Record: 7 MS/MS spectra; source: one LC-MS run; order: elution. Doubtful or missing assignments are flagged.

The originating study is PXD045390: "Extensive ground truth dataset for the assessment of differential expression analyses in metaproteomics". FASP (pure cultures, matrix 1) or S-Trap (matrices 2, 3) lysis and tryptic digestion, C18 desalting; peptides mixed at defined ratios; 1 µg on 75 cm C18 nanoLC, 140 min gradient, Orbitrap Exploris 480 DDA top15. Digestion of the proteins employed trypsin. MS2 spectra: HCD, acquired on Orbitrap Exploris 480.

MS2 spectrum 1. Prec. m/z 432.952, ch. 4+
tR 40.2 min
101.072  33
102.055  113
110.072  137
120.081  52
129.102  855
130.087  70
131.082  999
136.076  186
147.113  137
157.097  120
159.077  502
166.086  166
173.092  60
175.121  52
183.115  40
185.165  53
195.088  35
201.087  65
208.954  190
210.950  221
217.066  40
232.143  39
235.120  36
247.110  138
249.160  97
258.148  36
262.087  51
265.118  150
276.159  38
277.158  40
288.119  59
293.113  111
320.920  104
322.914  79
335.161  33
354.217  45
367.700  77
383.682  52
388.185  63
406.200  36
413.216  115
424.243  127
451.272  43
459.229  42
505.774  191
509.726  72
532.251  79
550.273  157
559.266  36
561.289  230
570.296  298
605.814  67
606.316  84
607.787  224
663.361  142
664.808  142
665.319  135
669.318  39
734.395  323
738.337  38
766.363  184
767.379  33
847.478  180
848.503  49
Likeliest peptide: unidentified
Part of the spectrum fits: SAEYLALHHEK (3+, m/z 433.22): y1+ = 147.113 | b2+ = 159.077 | b3+ = 288.119 | y3+ = 413.216 | y4+ = 550.273 | y5+ = 663.361 | y6+ = 734.395 | y7+ = 847.478

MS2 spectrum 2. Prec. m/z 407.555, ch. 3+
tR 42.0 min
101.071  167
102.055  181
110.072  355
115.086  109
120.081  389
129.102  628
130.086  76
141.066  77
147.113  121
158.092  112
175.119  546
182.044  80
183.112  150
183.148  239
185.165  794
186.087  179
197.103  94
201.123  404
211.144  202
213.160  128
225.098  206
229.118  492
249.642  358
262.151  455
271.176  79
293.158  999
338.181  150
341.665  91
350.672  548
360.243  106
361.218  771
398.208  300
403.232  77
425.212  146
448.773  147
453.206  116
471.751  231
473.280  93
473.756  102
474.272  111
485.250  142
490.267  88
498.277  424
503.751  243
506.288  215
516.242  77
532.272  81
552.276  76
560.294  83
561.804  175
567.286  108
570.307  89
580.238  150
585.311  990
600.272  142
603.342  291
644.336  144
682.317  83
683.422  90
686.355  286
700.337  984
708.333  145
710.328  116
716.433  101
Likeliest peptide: unknown

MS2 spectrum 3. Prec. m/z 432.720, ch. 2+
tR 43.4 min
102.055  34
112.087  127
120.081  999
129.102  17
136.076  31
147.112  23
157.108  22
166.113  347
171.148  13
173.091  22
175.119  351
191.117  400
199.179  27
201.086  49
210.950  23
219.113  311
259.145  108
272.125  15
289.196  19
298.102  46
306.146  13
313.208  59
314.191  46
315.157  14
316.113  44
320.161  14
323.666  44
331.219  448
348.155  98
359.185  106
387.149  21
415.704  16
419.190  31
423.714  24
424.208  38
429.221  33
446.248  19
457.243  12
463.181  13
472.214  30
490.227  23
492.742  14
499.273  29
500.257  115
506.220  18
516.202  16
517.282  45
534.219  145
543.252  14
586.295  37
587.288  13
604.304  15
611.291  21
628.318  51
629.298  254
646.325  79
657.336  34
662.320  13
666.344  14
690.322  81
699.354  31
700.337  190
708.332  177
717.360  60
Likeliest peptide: no reliable match

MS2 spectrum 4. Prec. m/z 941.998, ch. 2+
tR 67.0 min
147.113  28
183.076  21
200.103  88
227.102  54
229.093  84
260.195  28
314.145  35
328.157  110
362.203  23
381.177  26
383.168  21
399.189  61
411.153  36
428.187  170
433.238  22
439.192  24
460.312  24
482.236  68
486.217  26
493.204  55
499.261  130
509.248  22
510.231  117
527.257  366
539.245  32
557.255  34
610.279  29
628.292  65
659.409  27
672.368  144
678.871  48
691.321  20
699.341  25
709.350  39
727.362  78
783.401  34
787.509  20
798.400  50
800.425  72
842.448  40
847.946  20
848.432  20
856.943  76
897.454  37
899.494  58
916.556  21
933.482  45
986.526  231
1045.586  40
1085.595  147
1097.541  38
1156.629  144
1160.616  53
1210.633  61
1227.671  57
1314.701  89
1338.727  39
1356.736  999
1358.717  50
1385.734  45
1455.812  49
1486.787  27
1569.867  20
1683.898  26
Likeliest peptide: AQNNVPVDEEKAQSLLK [99%]
Fragment matches: y1+ = 147.113 | b2-NH3+ = 183.076 | b2+ = 200.103 | internal-NN = 229.093 | y2+ = 260.195 | b3+ = 314.145 | b4+ = 428.187 | y4+ = 460.312 | a5+ = 499.261 | b5-H2O+ = 509.248 | b5-NH3+ = 510.231 | b5+ = 527.257 | y6+ = 659.409 | y12++ = 678.871 | y7+ = 787.509 | y15++ = 842.448 | y8+ = 916.556 | p-NH3++ = 933.482 | y9+ = 1045.586 | y10+ = 1160.616 | y12-H2O+ = 1338.727 | y12+ = 1356.736 | y13+ = 1455.812 | y14+ = 1569.867 | y15+ = 1683.898
Further peaks fit a co-eluting peptide: AVPETASAAVSVQPAAASGAK (2+, m/z 942.00): y4+ = 362.203 | y5+ = 433.238 | y8+ = 672.368 | b8+ = 727.362 | b9+ = 798.400 | y9+ = 800.425 | y10+ = 899.494 | y11+ = 986.526 | y12+ = 1085.595 | y13+ = 1156.629 | y14+ = 1227.671 | y15+ = 1314.701 | y16+ = 1385.734 | y17+ = 1486.787

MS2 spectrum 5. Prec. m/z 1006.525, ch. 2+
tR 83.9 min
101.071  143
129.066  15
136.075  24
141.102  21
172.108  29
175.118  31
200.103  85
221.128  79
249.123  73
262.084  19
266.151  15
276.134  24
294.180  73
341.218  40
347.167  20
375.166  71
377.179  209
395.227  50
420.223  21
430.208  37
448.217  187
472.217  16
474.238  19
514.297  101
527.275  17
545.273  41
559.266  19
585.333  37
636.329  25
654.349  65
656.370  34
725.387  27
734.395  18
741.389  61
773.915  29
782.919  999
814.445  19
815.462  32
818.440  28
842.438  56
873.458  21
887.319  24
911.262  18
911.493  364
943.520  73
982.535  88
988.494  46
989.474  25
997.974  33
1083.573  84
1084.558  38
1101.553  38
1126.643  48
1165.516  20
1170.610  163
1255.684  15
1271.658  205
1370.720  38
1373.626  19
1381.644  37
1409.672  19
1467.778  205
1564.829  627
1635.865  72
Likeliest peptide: TFQAPPVTSTAPGTAAPIER [98%]
Fragment matches: Q immonium = 101.071 | internal-QA-CO = 172.108 | y1+ = 175.118 | internal-QA = 200.103 | a2+ = 221.128 | b2+ = 249.123 | internal-APP = 266.151 | internal-FQ = 276.134 | internal-PPV = 294.180 | b3+ = 377.179 | internal-PPVT = 395.227 | a4+ = 420.223 | b4-H2O+ = 430.208 | b4+ = 448.217 | y4+ = 514.297 | b5+ = 545.273 | y5+ = 585.333 | y13++ = 636.329 | y6+ = 656.370 | y15-H2O++ = 725.387 | y15++ = 734.395 | b7+ = 741.389 | y16-H2O++ = 773.915 | y16++ = 782.919 | y8+ = 814.445 | y17++ = 818.440 | b8+ = 842.438 | y18-H2O++ = 873.458 | y9+ = 911.493 | y10+ = 982.535 | y11+ = 1083.573 | b11+ = 1101.553 | y12+ = 1170.610 | y13+ = 1271.658 | y14+ = 1370.720 | y15+ = 1467.778 | y16+ = 1564.829 | y17+ = 1635.865

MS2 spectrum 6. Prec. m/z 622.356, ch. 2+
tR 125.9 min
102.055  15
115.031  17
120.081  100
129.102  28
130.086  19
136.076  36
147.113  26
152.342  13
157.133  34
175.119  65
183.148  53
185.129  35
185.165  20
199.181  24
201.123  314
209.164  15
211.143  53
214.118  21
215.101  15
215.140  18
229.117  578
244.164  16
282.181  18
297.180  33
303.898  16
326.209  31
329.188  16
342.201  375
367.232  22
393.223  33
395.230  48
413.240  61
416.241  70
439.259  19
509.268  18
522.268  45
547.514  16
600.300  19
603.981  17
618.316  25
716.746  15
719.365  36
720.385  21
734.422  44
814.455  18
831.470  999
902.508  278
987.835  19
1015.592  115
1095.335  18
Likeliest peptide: DLLAPLVEAFR [98%]
Fragment matches: E immonium = 102.055 | F immonium = 120.081 | internal-LA-CO = 157.133 | y1+ = 175.119 | internal-PL-CO = 183.148 | internal-LA = 185.129 | a2+ = 201.123 | internal-PL = 211.143 | b2+ = 229.117 | internal-LAP = 282.181 | b3+ = 342.201 | y3+ = 393.223 | b4-H2O+ = 395.230 | b4+ = 413.240 | y7++ = 416.241 | y4+ = 522.268 | y6+ = 734.422 | y7+ = 831.470 | y8+ = 902.508 | y9+ = 1015.592

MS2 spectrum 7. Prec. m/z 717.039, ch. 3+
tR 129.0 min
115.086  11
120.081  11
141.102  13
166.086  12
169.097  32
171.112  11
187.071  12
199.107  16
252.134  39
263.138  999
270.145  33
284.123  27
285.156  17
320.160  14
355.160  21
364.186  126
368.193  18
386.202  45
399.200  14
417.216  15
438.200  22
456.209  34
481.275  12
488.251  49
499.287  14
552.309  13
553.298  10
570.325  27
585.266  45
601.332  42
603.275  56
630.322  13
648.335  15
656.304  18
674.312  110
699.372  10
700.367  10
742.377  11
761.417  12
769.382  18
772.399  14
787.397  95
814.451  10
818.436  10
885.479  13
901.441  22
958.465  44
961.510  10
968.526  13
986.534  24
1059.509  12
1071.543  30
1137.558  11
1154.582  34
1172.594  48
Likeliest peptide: LANGGREAVTGTVDVTNVYGR [30%]; alternatively LRDEFLNETLFSSLTHAR [20%]; alternatively none of these [50%]
The evidence is split between these peptides.
Fragment matches for the first candidate: b6++ = 285.156 | b8+ = 769.382